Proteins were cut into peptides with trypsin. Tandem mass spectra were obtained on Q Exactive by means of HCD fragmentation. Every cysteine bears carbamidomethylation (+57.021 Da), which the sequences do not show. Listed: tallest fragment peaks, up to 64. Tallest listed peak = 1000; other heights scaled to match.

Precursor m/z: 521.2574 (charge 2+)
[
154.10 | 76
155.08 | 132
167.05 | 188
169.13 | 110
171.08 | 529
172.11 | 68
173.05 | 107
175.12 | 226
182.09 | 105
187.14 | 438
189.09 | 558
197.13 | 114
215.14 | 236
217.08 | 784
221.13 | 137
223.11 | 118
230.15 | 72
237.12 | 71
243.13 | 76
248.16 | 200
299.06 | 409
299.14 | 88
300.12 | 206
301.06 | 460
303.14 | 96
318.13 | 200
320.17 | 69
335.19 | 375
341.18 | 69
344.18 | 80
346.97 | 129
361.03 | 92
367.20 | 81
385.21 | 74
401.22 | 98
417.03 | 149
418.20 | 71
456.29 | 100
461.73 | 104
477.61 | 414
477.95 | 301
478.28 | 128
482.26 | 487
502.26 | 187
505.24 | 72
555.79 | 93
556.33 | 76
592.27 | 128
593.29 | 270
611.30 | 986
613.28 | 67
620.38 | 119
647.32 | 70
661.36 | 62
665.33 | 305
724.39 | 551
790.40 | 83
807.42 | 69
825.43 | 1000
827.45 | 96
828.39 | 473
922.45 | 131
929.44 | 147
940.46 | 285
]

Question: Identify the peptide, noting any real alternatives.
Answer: TDTIEFSTK (prob. 0.99)

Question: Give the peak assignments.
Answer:
187.14 → internal TI-CO
189.09 → a2
197.13 → internal TI-H2O
215.14 → internal TI
217.08 → b2
230.15 → y2-H2O
243.13 → internal IE
248.16 → y2
300.12 → b3-H2O
318.13 → b3
335.19 → y3
344.18 → internal TIE
461.73 → y8-H2O²⁺
482.26 → y4
593.29 → y5-H2O
611.30 → y5
724.39 → y6
807.42 → y7-H2O
825.43 → y7
922.45 → y8-H2O
940.46 → y8

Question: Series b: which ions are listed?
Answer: b2 and b3.

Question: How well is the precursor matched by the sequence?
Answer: Using the theoretical m/z of 521.2586, one obtains an error of -2.3 ppm.

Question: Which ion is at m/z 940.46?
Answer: m/z 940.46 is labelled y8, which refers to the last 8 residues (DTIEFSTK), charge 1+.